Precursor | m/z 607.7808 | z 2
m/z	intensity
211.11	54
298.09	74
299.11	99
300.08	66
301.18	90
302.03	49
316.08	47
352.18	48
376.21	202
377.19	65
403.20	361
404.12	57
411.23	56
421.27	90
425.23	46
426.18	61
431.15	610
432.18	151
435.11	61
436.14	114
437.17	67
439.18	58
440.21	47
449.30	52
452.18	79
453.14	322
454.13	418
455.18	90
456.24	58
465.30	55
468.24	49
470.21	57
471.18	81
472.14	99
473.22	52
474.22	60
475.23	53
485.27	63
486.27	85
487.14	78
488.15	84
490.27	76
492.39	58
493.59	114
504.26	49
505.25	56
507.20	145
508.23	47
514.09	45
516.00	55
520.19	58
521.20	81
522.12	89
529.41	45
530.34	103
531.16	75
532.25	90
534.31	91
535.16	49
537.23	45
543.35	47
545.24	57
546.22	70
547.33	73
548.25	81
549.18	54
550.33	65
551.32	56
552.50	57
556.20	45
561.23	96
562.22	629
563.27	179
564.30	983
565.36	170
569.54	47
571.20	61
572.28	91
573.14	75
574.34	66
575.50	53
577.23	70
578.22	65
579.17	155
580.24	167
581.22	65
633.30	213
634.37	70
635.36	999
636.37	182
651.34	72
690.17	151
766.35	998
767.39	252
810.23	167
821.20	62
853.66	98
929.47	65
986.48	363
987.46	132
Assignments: 211.11 is b2-H2O, 376.21 is y3, 377.19 is y3 isotope, 421.27 is a4, 431.15 is b4-H2O, 432.18 is b4-H2O isotope, 449.30 is b4, 490.27 is y4-NH3, 507.20 is y4, 508.23 is y4 isotope, 546.22 is y5-H2O, 562.22 is b5-H2O, 563.27 is b5-H2O isotope, 564.30 is y5, 565.36 is y5 isotope, 580.24 is b5, 581.22 is b5 isotope, 633.30 is b6-H2O, 634.37 is b6-H2O isotope, 635.36 is y6, 636.37 is y6 isotope, 651.34 is b6, 766.35 is y7, 767.39 is y7 isotope, 929.47 is y8, 986.48 is y9, 987.46 is y9 isotope
Putative peptide: EVGYMAGMTQK
Estimated probability: 99%
Alternative assignments: none close
Modifications: none; Molecular formula: C51H83N13O17S2; Calculated monoisotopic mass: 1213.5471 Da; Error: -0.1 ppm; Intensity explained: 54%; Bond coverage: 7 of 10

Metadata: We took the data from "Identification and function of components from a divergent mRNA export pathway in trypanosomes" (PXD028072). The sample material stems from Trypanosoma cruzi Dm28c. The protease here was trypsin. Analysis was carried out on LTQ Orbitrap XL ETD. MS2 resolution: low (0.5 m/z tolerance).